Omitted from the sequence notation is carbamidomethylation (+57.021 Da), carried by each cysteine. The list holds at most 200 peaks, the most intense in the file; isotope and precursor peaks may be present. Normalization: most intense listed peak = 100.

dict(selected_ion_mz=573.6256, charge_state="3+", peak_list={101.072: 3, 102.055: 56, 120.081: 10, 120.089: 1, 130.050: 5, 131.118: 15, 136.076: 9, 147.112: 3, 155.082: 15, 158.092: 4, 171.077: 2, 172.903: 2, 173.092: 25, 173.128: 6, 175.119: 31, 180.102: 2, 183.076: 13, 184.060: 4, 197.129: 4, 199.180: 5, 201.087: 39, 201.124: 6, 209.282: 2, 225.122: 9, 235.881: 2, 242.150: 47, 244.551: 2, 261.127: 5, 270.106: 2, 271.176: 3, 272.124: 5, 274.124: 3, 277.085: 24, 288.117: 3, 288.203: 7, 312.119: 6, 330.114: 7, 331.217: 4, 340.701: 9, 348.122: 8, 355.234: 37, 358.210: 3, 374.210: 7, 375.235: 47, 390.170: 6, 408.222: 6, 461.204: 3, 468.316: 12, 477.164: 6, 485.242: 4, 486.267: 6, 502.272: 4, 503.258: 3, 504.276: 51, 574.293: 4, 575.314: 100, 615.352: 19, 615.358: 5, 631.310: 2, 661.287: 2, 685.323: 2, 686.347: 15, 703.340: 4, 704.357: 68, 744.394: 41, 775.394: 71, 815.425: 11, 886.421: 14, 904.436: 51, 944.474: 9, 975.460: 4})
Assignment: LQLIM[Oxidation]EAEAEAESIR
Est. probability: 99%
Elemental formula: C72H123N19O27S
Calculated mass: 1717.8557 Da
Precursor error: -0.4 ppm
Backbone bonds with an ion: 13 of 14
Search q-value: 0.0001
Measured neutral mass: 1717.855 Da
Stretches of unproven order: L1-Q2
Annotation: 101.072 [Q immonium], 102.055 [E immonium], 158.092 [y1-NH3], 173.092 [internal EA-CO], 173.128 [internal SI-CO], 175.119 [y1], 183.076 [internal EA-H2O], 201.087 [internal EA], 201.124 [internal SI], 225.122 [b2-NH3], 242.150 [b2], 261.127 [internal IM[Oxidation]], 270.106 [internal AES-H2O], 271.176 [y2-NH3], 272.124 [internal AEA], 277.085 [internal M[Oxidation]E], 288.117 [internal AES], 288.203 [y2], 348.122 [internal M[Oxidation]EA], 355.234 [b3], 358.210 [y3-NH3], 374.210 [internal LIM[Oxidation]], 375.235 [y3], 390.170 [internal IM[Oxidation]E], 461.204 [internal IM[Oxidation]EA], 468.316 [b4], 477.164 [internal M[Oxidation]EAE], 486.267 [y4-H2O], 502.272 [internal QLIM[Oxidation]], 504.276 [y4], 575.314 [y5], 615.352 [b5], 686.347 [y6-H2O], 704.357 [y6], 744.394 [b6], 775.394 [y7], 815.425 [b7], 886.421 [y8-H2O], 904.436 [y8], 944.474 [b8]

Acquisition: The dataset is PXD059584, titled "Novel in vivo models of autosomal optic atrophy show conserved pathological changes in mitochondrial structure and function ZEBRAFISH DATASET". Derived from Danio rerio. The sample: material: larval heads. The peptides come from proteins digested with trypsin. MS used: Q Exactive. Processing: isotope clusters collapsed and converted to charge 1; other peaks left as measured.